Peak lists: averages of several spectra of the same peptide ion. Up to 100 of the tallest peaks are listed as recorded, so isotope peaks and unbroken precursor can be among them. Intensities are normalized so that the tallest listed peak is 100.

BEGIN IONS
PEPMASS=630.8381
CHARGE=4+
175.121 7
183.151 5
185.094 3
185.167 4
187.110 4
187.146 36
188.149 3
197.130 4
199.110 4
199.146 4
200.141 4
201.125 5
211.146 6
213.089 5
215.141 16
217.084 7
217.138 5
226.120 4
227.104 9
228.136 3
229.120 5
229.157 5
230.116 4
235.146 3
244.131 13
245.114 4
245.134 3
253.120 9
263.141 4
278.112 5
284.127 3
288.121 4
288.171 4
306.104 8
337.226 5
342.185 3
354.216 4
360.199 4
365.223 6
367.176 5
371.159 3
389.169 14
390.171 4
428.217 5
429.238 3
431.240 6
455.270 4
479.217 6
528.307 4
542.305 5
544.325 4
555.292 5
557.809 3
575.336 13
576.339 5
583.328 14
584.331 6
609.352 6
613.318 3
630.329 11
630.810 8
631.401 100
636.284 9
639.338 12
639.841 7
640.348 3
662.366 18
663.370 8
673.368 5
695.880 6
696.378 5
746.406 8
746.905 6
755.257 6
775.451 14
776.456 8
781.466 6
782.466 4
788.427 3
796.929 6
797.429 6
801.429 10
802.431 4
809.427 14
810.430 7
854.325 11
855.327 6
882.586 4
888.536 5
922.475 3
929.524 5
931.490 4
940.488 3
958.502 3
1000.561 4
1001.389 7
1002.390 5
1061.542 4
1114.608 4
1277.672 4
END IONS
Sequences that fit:
- TIVDVLDATTTLYNAKQELANAR (prob. 0.99)
Mods: none | Intensity explained: 30% | Bonds covered: 17 of 22 | Organism: Escherichia coli
Fragment annotation:
175.121 y1
187.146 a2
188.149 a2 iso1
197.130 b2-H2O
215.141 b2
288.121 int. DAT
360.199 y3
389.169 int. DATT
390.171 int. DATT iso1
428.217 int. ELAN
429.238 b4
431.240 y4
528.307 b5
544.325 y5
557.809 y10(2+)
639.338 y11(2+)
639.841 y11(2+) iso1
640.348 y11(2+) iso2
673.368 y6
695.880 y12(2+)
696.378 y12(2+) iso1
746.406 y13(2+)
746.905 y13(2+) iso1
796.929 y14(2+)
797.429 y14(2+) iso1
801.429 y7
802.431 y7 iso1
929.524 y8
940.488 y17(2+)
1000.561 y9
1114.608 y10
1277.672 y11

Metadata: Material from Escherichia coli was analysed. Fragmentation method: HCD.